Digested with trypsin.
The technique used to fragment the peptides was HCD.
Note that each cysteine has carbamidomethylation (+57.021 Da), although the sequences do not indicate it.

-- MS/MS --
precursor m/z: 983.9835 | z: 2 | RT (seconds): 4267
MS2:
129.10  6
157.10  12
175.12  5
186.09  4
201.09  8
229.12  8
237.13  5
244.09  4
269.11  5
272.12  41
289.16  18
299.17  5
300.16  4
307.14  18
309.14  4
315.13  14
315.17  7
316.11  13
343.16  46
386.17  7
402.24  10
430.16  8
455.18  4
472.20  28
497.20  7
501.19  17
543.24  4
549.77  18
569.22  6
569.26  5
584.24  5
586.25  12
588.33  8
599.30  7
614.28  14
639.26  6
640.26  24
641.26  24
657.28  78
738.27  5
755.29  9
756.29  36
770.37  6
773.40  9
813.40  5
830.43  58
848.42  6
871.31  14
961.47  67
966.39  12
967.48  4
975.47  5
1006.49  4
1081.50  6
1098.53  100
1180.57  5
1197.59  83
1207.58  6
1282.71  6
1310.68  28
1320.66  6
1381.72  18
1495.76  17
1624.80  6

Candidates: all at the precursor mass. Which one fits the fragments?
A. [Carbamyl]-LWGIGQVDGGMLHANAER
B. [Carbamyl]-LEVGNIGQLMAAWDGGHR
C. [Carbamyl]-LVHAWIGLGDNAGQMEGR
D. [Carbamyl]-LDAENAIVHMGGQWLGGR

D ([Carbamyl]-LDAENAIVHMGGQWLGGR). Ion types: b and y; matched: 3 for A, 2 for B, 2 for C and 24 for D.

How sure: 99%
Ions assigned: 129.10 = a1, 157.10 = b1, 175.12 = y1, 186.09 = internal NA, 201.09 = internal AE, 237.13 = internal VH, 244.09 = internal EN, 269.11 = internal HM, 272.12 = b2, 289.16 = y3, 299.17 = internal NAI, 315.13 = internal AEN, 315.17 = a3, 316.11 = internal DAE, 343.16 = b3, 386.17 = internal AENA, 402.24 = y4, 430.16 = internal DAEN, 472.20 = b4, 549.77 = y10 2+, 569.22 = b5-NH3, 586.25 = b5, 588.33 = y5, 599.30 = y11 2+, 640.26 = b6-NH3, 657.28 = b6, 770.37 = b7, 773.40 = y7, 813.40 = y8-NH3, 830.43 = y8, 848.42 = y16 2+, 961.47 = y9, 975.47 = prec-NH3 2+, 1006.49 = b9, 1081.50 = y10-NH3, 1098.53 = y10, 1180.57 = y11-NH3, 1197.59 = y11, 1310.68 = y12, 1381.72 = y13, 1495.76 = y14, 1624.80 = y15